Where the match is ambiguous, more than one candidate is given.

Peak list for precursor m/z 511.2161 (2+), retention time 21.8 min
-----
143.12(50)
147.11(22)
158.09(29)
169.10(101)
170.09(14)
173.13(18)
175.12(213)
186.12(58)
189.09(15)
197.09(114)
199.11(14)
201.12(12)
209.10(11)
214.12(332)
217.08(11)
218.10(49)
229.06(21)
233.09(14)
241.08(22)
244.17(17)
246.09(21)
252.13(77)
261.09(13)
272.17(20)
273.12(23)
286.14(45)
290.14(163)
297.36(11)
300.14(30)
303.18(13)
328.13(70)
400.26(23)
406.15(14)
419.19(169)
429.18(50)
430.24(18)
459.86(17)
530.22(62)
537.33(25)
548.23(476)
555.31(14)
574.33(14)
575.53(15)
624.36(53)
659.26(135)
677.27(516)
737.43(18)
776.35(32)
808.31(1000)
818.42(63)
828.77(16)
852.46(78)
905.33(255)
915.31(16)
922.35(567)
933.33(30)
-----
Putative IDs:
#1 VNMEEEDR (prob. 99%)
Chemical formula: C39H64N12O18S
Precursor error: -0.6 ppm
Intensity explained: 80%
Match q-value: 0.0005
Observed mass: 1020.418 Da
Labelled peaks:
- y1, 175.12
- a2, 186.12
- b2-NH3, 197.09
- b2, 214.12
- int(NM-CO), 218.10
- int(ME-CO), 233.09
- int(NM), 246.09
- int(ME), 261.09
- y2-NH3, 273.12
- y2, 290.14
- b3-NH3, 328.13
- y3, 419.19
- y4-H2O, 530.22
- y4, 548.23
- y5-H2O, 659.26
- y5, 677.27
- y6, 808.31
- y7-NH3, 905.33
- y7, 922.35

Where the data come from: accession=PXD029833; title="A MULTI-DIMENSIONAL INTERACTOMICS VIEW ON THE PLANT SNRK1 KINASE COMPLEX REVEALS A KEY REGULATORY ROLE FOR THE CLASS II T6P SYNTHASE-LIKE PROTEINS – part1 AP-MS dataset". Sample: Arabidopsis thaliana. The proteins underwent trypsin digestion.